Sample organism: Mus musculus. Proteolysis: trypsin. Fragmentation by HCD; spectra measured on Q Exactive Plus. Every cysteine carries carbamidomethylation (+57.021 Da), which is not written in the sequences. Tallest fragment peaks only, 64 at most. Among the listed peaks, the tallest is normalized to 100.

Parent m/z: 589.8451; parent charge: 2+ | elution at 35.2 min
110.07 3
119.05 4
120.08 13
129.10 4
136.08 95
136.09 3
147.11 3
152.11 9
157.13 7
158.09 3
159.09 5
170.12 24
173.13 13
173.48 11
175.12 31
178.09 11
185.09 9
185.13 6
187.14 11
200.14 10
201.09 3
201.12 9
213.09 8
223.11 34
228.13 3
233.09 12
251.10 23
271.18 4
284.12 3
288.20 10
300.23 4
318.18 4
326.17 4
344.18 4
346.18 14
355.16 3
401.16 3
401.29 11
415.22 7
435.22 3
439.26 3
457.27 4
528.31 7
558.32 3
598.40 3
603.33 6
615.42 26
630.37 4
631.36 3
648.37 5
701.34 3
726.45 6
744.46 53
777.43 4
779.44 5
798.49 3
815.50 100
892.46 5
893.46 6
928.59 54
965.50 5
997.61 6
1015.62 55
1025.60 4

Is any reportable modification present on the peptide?
Yes, it is modified: hydroxyisobutyrylation on K6.

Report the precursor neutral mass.
M = (m/z − 1.00728) × 2 = 1177.676 Da.

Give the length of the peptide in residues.
It has 9 residues.

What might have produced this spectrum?
YSLAEK(hib)ILR (confidence 0.90)

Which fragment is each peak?
y6 815.50
Y immonium 136.08
y8 1015.62
y7 928.59
y5 744.46
a2 223.11
y1 175.12
y4 615.42
b2 251.10
b3-H2O 346.18
int SL-CO 173.13
b2-H2O 233.09
y3 401.29
y2 288.20
int SL 201.12
int LA-CO 157.13
int AEK(hib) 415.22
int LAEK(hib) 528.31
y8-H2O 997.61
int LA 185.13
y5-H2O 726.45
int EK(hib)I 457.27
y2-NH3 271.18
y1-NH3 158.09
b4 435.22
int AE 201.09
int EK(hib)I-H2O 439.26

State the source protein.
Tetratricopeptide repeat protein 7B (Ttc7b, E9Q6P5), residues 780 to 788.

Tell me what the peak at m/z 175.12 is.
Ion: y1. m/z: 175.12. Corresponds to the last residue (R), charge 1+.

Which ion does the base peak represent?
At m/z 815.50: y6, corresponding to the last 6 residues (AEKILR), charge 1+.

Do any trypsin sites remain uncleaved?
Count: 0.